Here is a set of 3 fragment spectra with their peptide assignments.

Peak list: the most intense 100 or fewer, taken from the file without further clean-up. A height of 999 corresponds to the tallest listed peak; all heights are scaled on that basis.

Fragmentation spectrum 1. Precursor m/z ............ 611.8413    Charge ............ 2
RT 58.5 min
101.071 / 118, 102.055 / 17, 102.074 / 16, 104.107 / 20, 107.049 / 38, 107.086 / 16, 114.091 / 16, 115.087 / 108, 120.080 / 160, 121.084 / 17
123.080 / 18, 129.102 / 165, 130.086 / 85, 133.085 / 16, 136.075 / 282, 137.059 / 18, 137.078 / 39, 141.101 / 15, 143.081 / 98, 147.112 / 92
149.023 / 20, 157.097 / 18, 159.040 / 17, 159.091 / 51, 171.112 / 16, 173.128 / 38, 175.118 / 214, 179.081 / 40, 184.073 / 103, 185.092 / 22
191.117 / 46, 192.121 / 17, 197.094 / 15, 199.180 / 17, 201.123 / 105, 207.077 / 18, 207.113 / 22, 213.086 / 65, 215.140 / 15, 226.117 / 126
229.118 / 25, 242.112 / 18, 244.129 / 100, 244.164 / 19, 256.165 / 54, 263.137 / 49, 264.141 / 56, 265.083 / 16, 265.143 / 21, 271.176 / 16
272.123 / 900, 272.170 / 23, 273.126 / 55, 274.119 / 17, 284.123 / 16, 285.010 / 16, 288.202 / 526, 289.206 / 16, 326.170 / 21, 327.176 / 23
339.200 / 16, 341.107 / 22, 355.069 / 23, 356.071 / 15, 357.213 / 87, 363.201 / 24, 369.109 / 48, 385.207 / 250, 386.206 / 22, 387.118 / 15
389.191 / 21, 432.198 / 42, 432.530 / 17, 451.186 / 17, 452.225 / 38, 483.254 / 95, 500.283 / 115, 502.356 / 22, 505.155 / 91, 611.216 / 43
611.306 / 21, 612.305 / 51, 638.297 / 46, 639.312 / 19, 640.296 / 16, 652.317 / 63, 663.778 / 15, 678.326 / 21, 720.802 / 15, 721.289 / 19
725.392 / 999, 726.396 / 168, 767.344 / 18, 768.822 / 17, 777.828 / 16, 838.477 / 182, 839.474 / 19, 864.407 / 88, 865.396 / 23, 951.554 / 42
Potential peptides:
1) [Carbamyl]-DLLLPQPDLR | 0.85
2) anything else | 0.15
Matched peaks:
ion	m/z
y(1)	175.118
y(2)	288.202
y(4)	500.283
y(6)	725.392
y(6)²⁺	363.201
y(7)	838.477
y(8)	951.554
b(1)	159.040
b(2)	272.123
b(3)	385.207
y(2)-NH3	271.176
y(4)-NH3	483.254
a(2)	244.129
a(3)	357.213
internal-PD-CO	185.092
internal-DL-CO	201.123
internal-PD	213.086
internal-PQ	226.117
internal-DL	229.118
internal-PDL	326.170
internal-LPQ	339.200
imm Q	101.071
imm Q+i	102.074
b(2)+i	273.126
y(2)+i	289.206
y(6)+i	726.396
y(7)+i	839.474

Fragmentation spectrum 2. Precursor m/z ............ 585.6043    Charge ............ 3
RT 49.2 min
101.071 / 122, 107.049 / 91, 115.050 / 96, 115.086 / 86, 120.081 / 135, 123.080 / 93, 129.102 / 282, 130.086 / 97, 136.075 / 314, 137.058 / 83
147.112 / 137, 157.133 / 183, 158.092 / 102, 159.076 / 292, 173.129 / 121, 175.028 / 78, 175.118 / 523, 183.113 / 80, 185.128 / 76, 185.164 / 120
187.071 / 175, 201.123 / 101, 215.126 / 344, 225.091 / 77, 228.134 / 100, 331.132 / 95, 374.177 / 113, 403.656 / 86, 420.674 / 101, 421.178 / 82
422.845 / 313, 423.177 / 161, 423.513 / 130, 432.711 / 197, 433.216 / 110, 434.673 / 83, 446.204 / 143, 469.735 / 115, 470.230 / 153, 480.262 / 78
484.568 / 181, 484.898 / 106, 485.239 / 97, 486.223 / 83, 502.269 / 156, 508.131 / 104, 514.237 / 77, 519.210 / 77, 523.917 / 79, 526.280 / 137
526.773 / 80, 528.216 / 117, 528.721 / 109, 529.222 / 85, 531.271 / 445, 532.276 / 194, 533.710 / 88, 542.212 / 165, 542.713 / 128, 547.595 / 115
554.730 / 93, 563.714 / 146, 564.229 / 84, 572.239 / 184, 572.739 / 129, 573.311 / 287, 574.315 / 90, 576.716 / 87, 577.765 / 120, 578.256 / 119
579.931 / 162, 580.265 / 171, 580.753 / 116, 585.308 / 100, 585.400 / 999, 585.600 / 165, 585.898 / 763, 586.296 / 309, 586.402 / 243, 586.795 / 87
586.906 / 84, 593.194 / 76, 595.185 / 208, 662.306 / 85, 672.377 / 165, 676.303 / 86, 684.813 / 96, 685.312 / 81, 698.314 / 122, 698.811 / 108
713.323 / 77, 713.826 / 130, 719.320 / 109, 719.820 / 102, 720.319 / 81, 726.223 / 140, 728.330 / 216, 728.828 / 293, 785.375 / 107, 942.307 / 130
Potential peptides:
1) DALSSVQESQVAQQAR plus a potassium ion in place of a proton (+37.956 Da), site not determined | 0.90
Matched peaks:
ion	m/z
y(1)	175.118
y(4)	502.269
y(5)	573.311
y(6)	672.377
y(12)²⁺	684.813
y(13)²⁺	728.330
b(2)	187.071
y(1)-NH3	158.092
y(4)-NH3	485.239
y(12)-NH3²⁺	676.303
y(13)-H2O²⁺	719.320
a(2)	159.076
precursor-NH3³⁺	579.931
imm Q	101.071
y(5)+i	574.315
precursor-NH3³⁺+i	580.265
y(12)²⁺+i	685.312
y(13)-H2O²⁺+i	719.820
y(13)-H2O²⁺+2i	720.319
y(13)²⁺+i	728.828

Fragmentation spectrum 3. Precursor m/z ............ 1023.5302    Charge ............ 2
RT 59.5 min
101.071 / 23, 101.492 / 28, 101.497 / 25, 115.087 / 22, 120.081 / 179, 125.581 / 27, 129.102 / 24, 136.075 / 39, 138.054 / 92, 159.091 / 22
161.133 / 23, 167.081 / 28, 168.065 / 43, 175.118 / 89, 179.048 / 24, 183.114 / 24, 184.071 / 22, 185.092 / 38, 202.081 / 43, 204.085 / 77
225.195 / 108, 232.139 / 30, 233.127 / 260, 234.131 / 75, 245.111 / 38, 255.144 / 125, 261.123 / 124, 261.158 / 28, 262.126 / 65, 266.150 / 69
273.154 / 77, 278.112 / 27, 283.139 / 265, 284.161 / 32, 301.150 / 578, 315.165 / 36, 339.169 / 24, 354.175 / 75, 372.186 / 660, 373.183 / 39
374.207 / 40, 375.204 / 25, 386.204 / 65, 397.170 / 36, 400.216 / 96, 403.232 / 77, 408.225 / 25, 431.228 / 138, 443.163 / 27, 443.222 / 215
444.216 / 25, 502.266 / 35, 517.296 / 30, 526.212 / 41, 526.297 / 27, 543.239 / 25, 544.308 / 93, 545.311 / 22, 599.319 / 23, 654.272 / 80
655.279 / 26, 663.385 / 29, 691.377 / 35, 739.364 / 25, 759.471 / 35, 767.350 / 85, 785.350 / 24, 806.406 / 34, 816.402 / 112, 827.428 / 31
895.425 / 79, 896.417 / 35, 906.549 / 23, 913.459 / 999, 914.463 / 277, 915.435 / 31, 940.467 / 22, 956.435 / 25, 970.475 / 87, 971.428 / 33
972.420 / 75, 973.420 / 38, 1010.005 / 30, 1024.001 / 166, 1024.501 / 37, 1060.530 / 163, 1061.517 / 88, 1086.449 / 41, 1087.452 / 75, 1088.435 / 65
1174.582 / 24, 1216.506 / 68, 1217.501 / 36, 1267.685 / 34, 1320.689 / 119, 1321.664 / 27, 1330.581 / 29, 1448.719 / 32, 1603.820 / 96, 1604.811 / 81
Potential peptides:
1) [Carbamyl]-GTVAAPSVFIFPPSDEQLK | 0.90
Matched peaks:
ion	m/z
y(4)	517.296
y(7)	816.402
y(8)	913.459
y(9)	1060.530
y(11)	1320.689
y(14)	1603.820
b(2)	202.081
b(3)	301.150
b(4)	372.186
b(5)	443.222
y(1)-H2O	129.102
b(2)-H2O	184.071
b(3)-H2O	283.139
b(4)-H2O	354.175
a(3)	273.154
internal-PS-H2O	167.081
internal-PS	185.092
internal-FI	261.158
internal-PSV-H2O	266.150
internal-PSV	284.161
internal-PPSD	397.170
internal-FIF	408.225
internal-PSVF	431.228
internal-PPSDE	526.212
internal-PSVFI	544.308
internal-PPSDEQ	654.272
internal-PSVFIF	691.377
imm Q	101.071
imm F	120.081
internal-PSVFI+i	545.311
internal-PPSDEQ+i	655.279
y(8)+i	914.463
y(14)+i	1604.811

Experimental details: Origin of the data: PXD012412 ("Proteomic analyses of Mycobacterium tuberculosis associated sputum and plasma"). The study covers Mycobacterium tuberculosis and Homo sapiens. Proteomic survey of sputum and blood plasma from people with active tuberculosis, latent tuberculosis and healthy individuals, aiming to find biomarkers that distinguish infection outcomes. Protease used: trypsin. Instrument: Q Exactive (fragmentation by HCD).